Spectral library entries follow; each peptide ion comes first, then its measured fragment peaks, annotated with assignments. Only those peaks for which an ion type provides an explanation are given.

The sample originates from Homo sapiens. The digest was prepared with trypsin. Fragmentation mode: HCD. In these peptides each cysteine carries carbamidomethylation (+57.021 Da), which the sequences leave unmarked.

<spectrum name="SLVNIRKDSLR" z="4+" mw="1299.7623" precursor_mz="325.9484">
<mz_values>173.128 175.119 201.123 214.118 288.203 367.555 367.890 375.234 387.733 435.759 444.273 490.260 492.290 492.783 501.295 513.311 542.313 550.831 618.353</mz_values>
<intensity_values>0.63 0.15 0.05 0.03 0.03 0.14 0.19 0.17 0.03 0.02 0.35 0.05 0.02 0.26 1.00 0.02 0.02 0.23 0.05</intensity_values>
<assignment>"a2" "y1" "b2" "internal VN" "y2" "y9(3+)" "y9(3+) M+1" "y3" "y6(2+)" "y7-NH3(2+)" "y7(2+)" "y4" "y8-H2O(2+)" "y8-NH3(2+)" "y8(2+)" "internal IRKD" "y9-NH3(2+)" "y9(2+)" "y5"</assignment>
</spectrum>
ID confidence: very high

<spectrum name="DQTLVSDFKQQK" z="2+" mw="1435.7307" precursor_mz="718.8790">
<mz_values>129.104 187.146 215.142 226.085 227.069 244.095 327.133 345.143 385.223 386.209 403.235 440.218 458.228 490.269 531.333 546.812 557.304 597.337 652.363 652.854 661.371 678.400 709.876 710.368 793.425 863.446 880.459 979.530 1092.613 1193.659</mz_values>
<intensity_values>0.10 0.10 0.08 0.05 0.13 0.73 0.57 0.50 0.07 0.12 0.12 0.49 0.20 0.05 0.09 0.09 0.05 0.21 0.08 0.14 0.10 0.33 0.14 0.14 0.16 0.10 1.00 0.89 0.33 0.30</intensity_values>
<assignment>"y1-H2O" "internal TL-CO" "internal TL" "b2-H2O" "b2-NH3" "b2" "b3-H2O" "b3" "y3-H2O" "y3-NH3" "y3" "b4-H2O" "b4" "y8(2+)" "y4" "y9(2+)" "b5" "y10(2+)" "y11-H2O(2+)" "y11-NH3(2+)" "y11(2+)" "y5" "prec-H2O(2+)" "prec-NH3(2+)" "y6" "y7-NH3" "y7" "y8" "y9" "y10"</assignment>
</spectrum>
ID confidence: very high